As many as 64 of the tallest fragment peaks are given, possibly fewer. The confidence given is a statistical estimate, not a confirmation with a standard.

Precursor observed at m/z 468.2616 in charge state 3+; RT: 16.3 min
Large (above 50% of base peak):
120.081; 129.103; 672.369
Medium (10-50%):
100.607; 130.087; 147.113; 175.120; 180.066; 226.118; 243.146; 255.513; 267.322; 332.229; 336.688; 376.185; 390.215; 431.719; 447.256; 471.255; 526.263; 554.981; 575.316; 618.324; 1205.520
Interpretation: NKEVFIPQDGKK (99%)
PTMs: none | Molecular formula: C63H103N17O19 | Theoretical neutral mass: 1401.7616 Da | Error: +1.0 ppm | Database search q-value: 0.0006 | Protein match: Cysteine--tRNA ligase, cytoplasmic (CARS1, P49589) | Position in protein: 38-49 | Organism: Homo sapiens
Explained peaks: {"imm. F": 120.081, "y1-H2O": 129.103, "y1-NH3": 130.087, "y1": 147.113, "b2-NH3": 226.118, "b2": 243.146, "y3": 332.229, "y6^2": 336.688, "int(EVF)": 376.185, "y4": 447.256, "b4": 471.255, "int(PQDGK)": 526.263, "y5": 575.316, "b5": 618.324, "y6": 672.369}

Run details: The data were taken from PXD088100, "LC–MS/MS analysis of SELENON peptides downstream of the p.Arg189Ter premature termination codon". The analysed material came from Homo sapiens. Conditions of this sample: strain: HEK293; material: cultured cells; genotype: expressing wild-type SELENON (FLAG-tagged); treatment: sodium selenite; dose: 1 µM; extract: FLAG immunoprecipitation, gel-separated. Protease used: trypsin. Tandem mass spectra were obtained on Q Exactive by means of HCD fragmentation.